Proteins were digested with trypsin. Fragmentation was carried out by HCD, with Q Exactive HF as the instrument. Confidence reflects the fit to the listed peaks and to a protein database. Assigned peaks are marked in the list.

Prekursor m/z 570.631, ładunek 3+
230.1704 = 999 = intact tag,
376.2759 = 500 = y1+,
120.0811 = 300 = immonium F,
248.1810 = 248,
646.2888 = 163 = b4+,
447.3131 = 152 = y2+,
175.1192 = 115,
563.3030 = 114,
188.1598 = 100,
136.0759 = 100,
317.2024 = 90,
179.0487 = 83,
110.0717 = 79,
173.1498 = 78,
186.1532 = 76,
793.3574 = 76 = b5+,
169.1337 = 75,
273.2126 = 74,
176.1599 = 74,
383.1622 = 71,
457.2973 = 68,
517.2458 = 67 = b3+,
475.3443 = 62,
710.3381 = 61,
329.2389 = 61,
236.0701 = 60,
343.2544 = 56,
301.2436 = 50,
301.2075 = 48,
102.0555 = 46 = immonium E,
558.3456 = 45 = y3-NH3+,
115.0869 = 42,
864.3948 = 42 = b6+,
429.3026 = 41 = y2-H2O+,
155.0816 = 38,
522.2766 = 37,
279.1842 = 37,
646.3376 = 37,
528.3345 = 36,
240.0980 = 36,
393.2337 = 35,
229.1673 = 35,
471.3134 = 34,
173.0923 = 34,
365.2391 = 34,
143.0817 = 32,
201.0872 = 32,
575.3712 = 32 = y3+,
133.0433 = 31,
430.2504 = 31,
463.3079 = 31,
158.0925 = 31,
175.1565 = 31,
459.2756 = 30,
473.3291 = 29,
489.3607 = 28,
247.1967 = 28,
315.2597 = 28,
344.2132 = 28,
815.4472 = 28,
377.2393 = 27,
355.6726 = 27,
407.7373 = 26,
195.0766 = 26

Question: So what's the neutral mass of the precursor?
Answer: 1708.871 Da, obtained as 3 × (m/z − 1.00728).

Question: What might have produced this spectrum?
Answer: [TMT6plex]-GDDEFAAAEQAK[TMT6plex]
Confidence: almost certain

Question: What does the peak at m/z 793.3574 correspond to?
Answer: m/z 793.3574 is b5+: the first 5 residues (GDDEF), charge 1+.

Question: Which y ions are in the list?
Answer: y1, y2 and y3.